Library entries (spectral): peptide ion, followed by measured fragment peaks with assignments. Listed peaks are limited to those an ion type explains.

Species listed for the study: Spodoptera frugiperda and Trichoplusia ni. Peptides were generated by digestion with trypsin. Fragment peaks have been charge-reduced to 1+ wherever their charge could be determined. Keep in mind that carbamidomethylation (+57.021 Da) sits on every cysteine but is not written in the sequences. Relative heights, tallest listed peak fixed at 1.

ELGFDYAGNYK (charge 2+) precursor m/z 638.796
[
120.081|1.00 imm F
129.066|0.07 internal-AG
129.102|0.12 y1-H2O
130.086|0.06 y1-NH3
136.076|0.21 imm Y
147.113|0.12 y1
171.112|0.02 internal-LG
172.072|0.04 internal-GN
177.102|0.37 internal-GF-CO
205.097|0.14 internal-GF
207.113|0.02 internal-YA-CO
215.139|0.93 a2
225.123|0.34 b2-H2O
235.107|0.05 internal-YA
243.109|0.08 internal-AGN
243.134|0.08 b2
251.103|0.07 internal-DY-CO
263.103|0.09 internal-FD
279.097|0.06 internal-DY
300.152|0.05 b3
310.176|0.20 y2
320.124|0.22 internal-GFD
335.135|0.02 internal-GNY
350.134|0.03 internal-DYA
406.171|0.05 internal-YAGN
424.220|0.09 y3
429.215|0.03 b4-H2O
464.216|0.07 y4-NH3
481.241|0.29 y4
535.252|0.04 y5-NH3
544.241|0.04 b5-H2O
552.278|0.26 y5
698.313|0.02 y6-NH3
715.341|0.24 y6
812.355|0.02 y7-H2O
813.345|0.03 y7-NH3
830.367|0.26 y7
977.437|0.04 y8
1034.457|0.18 y9
]
Assignment confidence: almost certain